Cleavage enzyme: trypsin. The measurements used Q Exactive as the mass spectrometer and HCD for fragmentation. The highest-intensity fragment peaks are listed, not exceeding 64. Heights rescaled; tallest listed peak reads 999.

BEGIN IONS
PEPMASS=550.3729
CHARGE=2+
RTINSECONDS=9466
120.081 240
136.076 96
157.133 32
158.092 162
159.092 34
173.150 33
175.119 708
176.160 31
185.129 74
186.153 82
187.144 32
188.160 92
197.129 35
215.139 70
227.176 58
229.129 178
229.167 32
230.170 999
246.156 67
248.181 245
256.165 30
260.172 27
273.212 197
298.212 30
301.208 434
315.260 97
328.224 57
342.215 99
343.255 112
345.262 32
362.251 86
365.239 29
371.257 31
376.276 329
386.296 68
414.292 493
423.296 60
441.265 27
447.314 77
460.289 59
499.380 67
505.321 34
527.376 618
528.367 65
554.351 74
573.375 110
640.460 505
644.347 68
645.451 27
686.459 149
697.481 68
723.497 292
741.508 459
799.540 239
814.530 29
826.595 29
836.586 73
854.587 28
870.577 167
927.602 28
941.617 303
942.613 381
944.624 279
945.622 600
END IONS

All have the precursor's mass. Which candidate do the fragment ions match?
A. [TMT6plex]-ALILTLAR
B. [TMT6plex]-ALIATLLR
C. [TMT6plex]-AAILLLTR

A, namely [TMT6plex]-ALILTLAR. Totals of matched b and y ions: 12 for A, 7 for B and 3 for C.

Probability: 0.99
Explained peaks: LA-CO internal at 157.133; y1-NH3 at 158.092; y1 at 175.119; LA internal at 185.129; LT-CO internal at 187.144; LT-H2O internal at 197.129; LT internal at 215.139; LI internal at 227.176; y2-NH3 at 229.129; cleaved tag at 230.170; y2 at 246.156; a1 at 273.212; b1 at 301.208; ILT internal at 328.224; y3-NH3 at 342.215; a2 at 386.296; b2 at 414.292; y4 at 460.289; a3 at 499.380; b3 at 527.376; y5 at 573.375; b4 at 640.460; y6 at 686.459; b5-H2O at 723.497; b5 at 741.508; y7 at 799.540; a6 at 826.595; b6-H2O at 836.586; b6 at 854.587